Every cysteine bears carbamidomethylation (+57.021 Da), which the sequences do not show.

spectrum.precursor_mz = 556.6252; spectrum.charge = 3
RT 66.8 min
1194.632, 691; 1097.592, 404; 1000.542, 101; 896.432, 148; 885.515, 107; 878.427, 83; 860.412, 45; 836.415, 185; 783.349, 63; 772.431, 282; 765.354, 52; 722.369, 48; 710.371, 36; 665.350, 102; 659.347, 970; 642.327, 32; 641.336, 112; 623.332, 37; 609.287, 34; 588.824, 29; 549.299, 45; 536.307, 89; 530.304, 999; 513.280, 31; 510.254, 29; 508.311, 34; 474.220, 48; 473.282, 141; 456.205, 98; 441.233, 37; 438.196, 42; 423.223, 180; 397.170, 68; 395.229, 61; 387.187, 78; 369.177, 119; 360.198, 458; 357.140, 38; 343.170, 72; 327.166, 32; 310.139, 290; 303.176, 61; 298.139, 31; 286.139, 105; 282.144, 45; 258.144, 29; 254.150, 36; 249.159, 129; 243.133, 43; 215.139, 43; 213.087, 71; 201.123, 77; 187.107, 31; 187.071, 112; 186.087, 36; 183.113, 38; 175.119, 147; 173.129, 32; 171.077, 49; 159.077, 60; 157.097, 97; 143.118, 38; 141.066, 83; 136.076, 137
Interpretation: ADVTSPPDLLEGIGQR
Confidence: near certain
Mods: none
Calculated mass: 1666.8526 Da
Mass error: +0.7 ppm
Cleavages seen: 14 of 15
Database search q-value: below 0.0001
Protein: Trafficking protein particle complex II-specific subunit 65 IgD3 domain-containing protein (SMACR_02794, A0A8S9A3P8)
Stretches of unproven order: A1-D2
Annotation:
1194.632, 691 "n/a"; 1097.592, 404 "y10"; 1000.542, 101 "y9"; 896.432, 148 "b9"; 885.515, 107 "y8"; 878.427, 83 "b9-H2O"; 860.412, 45 "n/a"; 836.415, 185 "n/a"; 783.349, 63 "b8"; 772.431, 282 "y7"; 765.354, 52 "n/a"; 722.369, 48 "n/a"; 710.371, 36 "n/a"; 665.350, 102 "internal PPDLLE"; 659.347, 970 "y6"; 642.327, 32 "y6-NH3"; 641.336, 112 "y12^2+"; 623.332, 37 "n/a"; 609.287, 34 "n/a"; 588.824, 29 "y11-H2O^2+"; 549.299, 45 "y10^2+"; 536.307, 89 "internal PPDLL"; 530.304, 999 "y5"; 513.280, 31 "y5-NH3"; 510.254, 29 "n/a"; 508.311, 34 "n/a"; 474.220, 48 "b5"; 473.282, 141 "y4"; 456.205, 98 "b5-H2O"; 441.233, 37 "n/a"; 438.196, 42 "n/a"; 423.223, 180 "internal PPDL"; 397.170, 68 "internal SPPD"; 395.229, 61 "n/a"; 387.187, 78 "b4"; 369.177, 119 "b4-H2O"; 360.198, 458 "y3"; 357.140, 38 "n/a"; 343.170, 72 "y3-NH3"; 327.166, 32 "n/a"; 310.139, 290 "internal PPD"; 303.176, 61 "y2"; 298.139, 31 "n/a"; 286.139, 105 "b3"; 282.144, 45 "internal SPP"; 258.144, 29 "a3"; 254.150, 36 "n/a"; 249.159, 129 "n/a"; 243.133, 43 "internal LE"; 215.139, 43 "internal LE-CO"; 213.087, 71 "internal PD"; 201.123, 77 "internal VT"; 187.107, 31 "n/a"; 187.071, 112 "b2"; 186.087, 36 "internal GQ"; 183.113, 38 "internal VT-H2O"; 175.119, 147 "y1"; 173.129, 32 "internal VT-CO"; 171.077, 49 "n/a"; 159.077, 60 "a2"; 157.097, 97 "n/a"; 143.118, 38 "n/a"; 141.066, 83 "n/a"; 136.076, 137 "n/a"

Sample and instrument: Sample organism: Sordaria macrospora. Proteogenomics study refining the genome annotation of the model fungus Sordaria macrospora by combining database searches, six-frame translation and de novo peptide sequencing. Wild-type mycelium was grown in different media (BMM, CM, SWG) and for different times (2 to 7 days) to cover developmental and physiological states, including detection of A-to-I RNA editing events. Conditions of this sample: strain: R19027 (wild type); genotype: wild type; genome: PRJNA391581; material: mycelium; time: 7 days; medium: BMM liquid medium; method: trypsin digestion, pH 8. Digest: trypsin.